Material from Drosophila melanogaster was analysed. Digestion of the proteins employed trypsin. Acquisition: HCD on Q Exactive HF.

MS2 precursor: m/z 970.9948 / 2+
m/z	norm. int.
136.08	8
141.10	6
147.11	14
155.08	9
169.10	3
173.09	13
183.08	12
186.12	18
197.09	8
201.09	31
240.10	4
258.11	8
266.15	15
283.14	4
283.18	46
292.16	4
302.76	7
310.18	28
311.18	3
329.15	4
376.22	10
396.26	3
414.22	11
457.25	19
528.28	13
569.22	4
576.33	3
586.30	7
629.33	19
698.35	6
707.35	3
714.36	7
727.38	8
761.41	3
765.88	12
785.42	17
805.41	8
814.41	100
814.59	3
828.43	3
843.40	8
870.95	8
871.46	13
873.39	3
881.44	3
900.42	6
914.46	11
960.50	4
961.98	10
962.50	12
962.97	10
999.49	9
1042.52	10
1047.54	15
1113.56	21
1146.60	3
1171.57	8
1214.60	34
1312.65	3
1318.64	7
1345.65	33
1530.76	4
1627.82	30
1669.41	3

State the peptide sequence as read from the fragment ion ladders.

The neutral mass calculated from the precursor m/z 970.9948 and charge 2+ is 1939.975 Da.

We read the y series from the C-terminus, starting from water plus a proton (19.018):
y1 147.11: +128.09 = K
y2 310.18: +163.07 = Y
y3 457.25: +147.07 = F
y4 528.28: +71.03 = A
y5 629.33: +101.05 = T
y(n) 785.42: +156.09 = maybe R, or G + V; order not shown
y(n) 914.46: +129.04 = E
y(n) 1042.52: +128.06 = Q
y(n) 1113.56: +71.04 = A
y(n) 1214.60: +101.04 = T
y(n) 1345.65: +131.05 = M
y(n) 1530.76: +185.11 = K(+57.02)
y(n) 1627.82: +97.06 = P
Interval from the last y ion to the full peptide (MH+): 313.16 = unidentified residues

The b-ion series, read from the N-terminus, with a start of 1.007 (one proton):
b2 201.09: +200.08 = maybe A + E; order not shown
b(n) 727.38: +526.29 = unidentified residues
b(n) 828.43: +101.05 = T
b(n) 1312.65: +484.22 = unidentified residues

From b 201.09, y 1627.82 and the neutral mass: 113.08 = L/I

What the steps support is <gap 200.08>LPK[+57.0215]MTAQE<gap 156.09>TAFYK; they leave the rest open. L stands for leucine or isoleucine, which have the same mass.

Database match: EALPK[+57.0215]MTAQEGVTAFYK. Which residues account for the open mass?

EA weighs 200.080, for the gap of 200.08.
GV weighs 156.090, for the gap of 156.09.
Its calculated mass is 1939.971 Da, and the precursor gives 1939.975.

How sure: 90%
Matched peaks: Y immonium = 136.08, y1 = 147.11, a2 = 173.09, b2-H2O = 183.08, b2 = 201.09, internal-QE-H2O = 240.10, internal-QE = 258.11, internal-PK[+57.0215] = 283.18, y2-H2O = 292.16, y2 = 310.18, internal-AQE = 329.15, internal-LPK[+57.0215] = 396.26, internal-PK[+57.0215]M = 414.22, y3 = 457.25, y4 = 528.28, y5 = 629.33, b13-H2O++ = 698.35, b13++ = 707.35, internal-PK[+57.0215]MTAQ = 714.36, b6 = 727.38, y13++ = 765.88, y7 = 785.42, y14-H2O++ = 805.41, y14++ = 814.41, b7 = 828.43, y15++ = 870.95, y15++ iso1 = 871.46, y8 = 914.46, p-H2O++ = 961.98, y9 = 1042.52, y10 = 1113.56, y11 = 1214.60, b12 = 1312.65, y12 = 1345.65, y13 = 1530.76, y14 = 1627.82